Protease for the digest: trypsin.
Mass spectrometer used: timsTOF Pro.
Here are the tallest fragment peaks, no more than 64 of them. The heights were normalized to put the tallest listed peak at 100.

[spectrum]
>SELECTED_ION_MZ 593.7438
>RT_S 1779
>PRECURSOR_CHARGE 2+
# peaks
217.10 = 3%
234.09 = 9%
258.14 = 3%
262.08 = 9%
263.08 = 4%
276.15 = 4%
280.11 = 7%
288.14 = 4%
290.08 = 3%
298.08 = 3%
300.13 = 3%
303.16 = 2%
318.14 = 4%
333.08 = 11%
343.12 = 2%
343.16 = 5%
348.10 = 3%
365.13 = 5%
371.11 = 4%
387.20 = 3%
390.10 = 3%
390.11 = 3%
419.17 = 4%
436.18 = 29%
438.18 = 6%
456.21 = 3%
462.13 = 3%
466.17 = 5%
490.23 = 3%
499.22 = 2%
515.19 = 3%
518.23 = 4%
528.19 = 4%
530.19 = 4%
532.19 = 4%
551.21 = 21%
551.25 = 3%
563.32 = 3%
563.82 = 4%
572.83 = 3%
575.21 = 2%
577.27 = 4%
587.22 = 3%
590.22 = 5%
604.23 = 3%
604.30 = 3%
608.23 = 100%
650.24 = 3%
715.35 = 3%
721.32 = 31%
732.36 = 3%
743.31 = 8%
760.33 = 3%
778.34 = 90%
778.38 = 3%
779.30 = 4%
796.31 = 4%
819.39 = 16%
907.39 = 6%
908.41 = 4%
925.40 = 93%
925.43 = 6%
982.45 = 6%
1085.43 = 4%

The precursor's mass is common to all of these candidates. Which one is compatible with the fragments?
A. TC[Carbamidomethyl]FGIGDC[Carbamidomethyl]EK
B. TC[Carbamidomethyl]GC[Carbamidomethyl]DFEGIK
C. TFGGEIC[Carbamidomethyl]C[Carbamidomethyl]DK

It is A, TC[Carbamidomethyl]FGIGDC[Carbamidomethyl]EK. b and y ions matched in the spectrum: 10 for A, 3 for B and 1 for C.

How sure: 0.99
Ion assignments: y2 276.15, y3 436.18, y4 551.21, y5 608.23, y6 721.32, y7 778.34, y8 925.40, y9 1085.43, b2 262.08, b4 466.17, y2-H2O 258.14, y5-H2O 590.22, y7-H2O 760.33, y8-H2O 907.39, a4 438.18, internal C[Carbamidomethyl]E 290.08, internal GDC[Carbamidomethyl] 333.08, internal GIGD 343.16, internal C[Carbamidomethyl]FG 365.13, internal GDC[Carbamidomethyl]E 462.13